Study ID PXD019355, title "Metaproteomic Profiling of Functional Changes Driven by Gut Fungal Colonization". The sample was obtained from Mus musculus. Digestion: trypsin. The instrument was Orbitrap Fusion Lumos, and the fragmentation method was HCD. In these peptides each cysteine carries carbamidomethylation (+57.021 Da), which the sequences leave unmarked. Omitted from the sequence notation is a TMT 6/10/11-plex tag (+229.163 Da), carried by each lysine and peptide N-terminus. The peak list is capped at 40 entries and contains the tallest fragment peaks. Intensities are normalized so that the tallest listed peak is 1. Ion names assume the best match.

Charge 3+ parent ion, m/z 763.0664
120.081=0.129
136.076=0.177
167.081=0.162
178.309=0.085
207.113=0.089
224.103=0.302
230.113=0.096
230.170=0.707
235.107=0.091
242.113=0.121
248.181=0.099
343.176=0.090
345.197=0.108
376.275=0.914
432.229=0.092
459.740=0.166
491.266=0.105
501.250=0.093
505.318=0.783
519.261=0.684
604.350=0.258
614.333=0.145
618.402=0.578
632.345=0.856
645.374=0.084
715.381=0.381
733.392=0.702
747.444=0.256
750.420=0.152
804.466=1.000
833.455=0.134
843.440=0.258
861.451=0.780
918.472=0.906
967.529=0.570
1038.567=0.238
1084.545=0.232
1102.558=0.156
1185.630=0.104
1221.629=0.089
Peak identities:
| m/z | ion |
|---|---|
| 120.081 | imm. F |
| 136.076 | imm. Y |
| 207.113 | int(SF-CO) |
| 224.103 | int(GPS-H2O) |
| 230.113 | int(TQ) |
| 230.170 | intact tag |
| 235.107 | int(SF) |
| 242.113 | int(GPS) |
| 345.197 | b1 |
| 376.275 | y1 |
| 432.229 | b2 |
| 491.266 | a3 |
| 501.250 | b3-H2O |
| 505.318 | y2 |
| 519.261 | b3 |
| 604.350 | a4 |
| 614.333 | b4-H2O |
| 618.402 | y3 |
| 632.345 | b4 |
| 715.381 | b5-H2O |
| 733.392 | b5 |
| 747.444 | y4 |
| 804.466 | y5 |
| 833.455 | a6 |
| 843.440 | b6-H2O |
| 861.451 | b6 |
| 918.472 | b7 |
| 967.529 | y6 |
| 1038.567 | y7 |
| 1084.545 | b9-H2O |
| 1102.558 | b9 |
| 1185.630 | y8 |
Leading candidate: DSSITQGPSFAYGELEK (confident, 99%)
Calculated monoisotopic mass: 2286.1785 Da | Error: -0.5 ppm | Matched intensity: 93% | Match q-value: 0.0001 | Taxon: Mus musculus